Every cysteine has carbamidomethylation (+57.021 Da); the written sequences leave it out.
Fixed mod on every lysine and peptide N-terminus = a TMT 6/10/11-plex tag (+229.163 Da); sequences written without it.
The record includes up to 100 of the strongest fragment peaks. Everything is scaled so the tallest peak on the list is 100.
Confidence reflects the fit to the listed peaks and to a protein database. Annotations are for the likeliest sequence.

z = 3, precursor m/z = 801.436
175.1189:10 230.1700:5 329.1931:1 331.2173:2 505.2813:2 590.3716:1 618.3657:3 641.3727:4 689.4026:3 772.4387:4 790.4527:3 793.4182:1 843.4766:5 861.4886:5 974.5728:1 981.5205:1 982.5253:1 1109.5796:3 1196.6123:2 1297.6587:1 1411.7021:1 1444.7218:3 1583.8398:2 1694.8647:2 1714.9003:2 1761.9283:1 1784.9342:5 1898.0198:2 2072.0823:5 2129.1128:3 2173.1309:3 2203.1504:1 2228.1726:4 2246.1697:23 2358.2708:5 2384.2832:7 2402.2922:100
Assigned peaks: 175.1189 -> y1, 230.1700 -> tag ion, 331.2173 -> b1, 505.2813 -> b3, 590.3716 -> a4, 618.3657 -> b4, 641.3727 -> y6, 689.4026 -> b5, 772.4387 -> b6-H2O, 790.4527 -> b6, 843.4766 -> b7-H2O, 861.4886 -> b7, 974.5728 -> b8, 981.5205 -> y10-NH3, 982.5253 -> y10-NH3 M+1, 1109.5796 -> y12-NH3, 1196.6123 -> y13-NH3, 1297.6587 -> y14-NH3, 1411.7021 -> y15-NH3, 1761.9283 -> b17, 1784.9342 -> y19, 1898.0198 -> y20, 2072.0823 -> y22, 2129.1128 -> b21, 2228.1726 -> b22, 2402.2922 -> prec
Proposed peptides:
#1 TSSIATALNTSGAGGSRPAQAVR | probable, 90%
Mods: only the fixed ones; Molecular formula: C96[13C]4H173N32[15N]O35; Calculated mass: 2401.2876 Da; Share of listed intensity explained: 78%; Bond coverage: 10 of 22; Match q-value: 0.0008; Protein match: Misshapen-like kinase 1 (MINK1, Q8N4C8); Taxon: Homo sapiens; Residues whose order the peaks leave open: N9-R17, P18-A21

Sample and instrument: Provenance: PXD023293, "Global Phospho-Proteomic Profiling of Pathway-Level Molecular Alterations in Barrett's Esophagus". The specimen is from Homo sapiens. Sample conditions: material: esophageal biopsy; multiplexed: Barrett's esophagus, paired adjacent normal and non-Barrett's control biopsies. Digest: trypsin. Recorded on Q Exactive HF-X. Charge deconvolution was applied to those fragments whose charge was readable.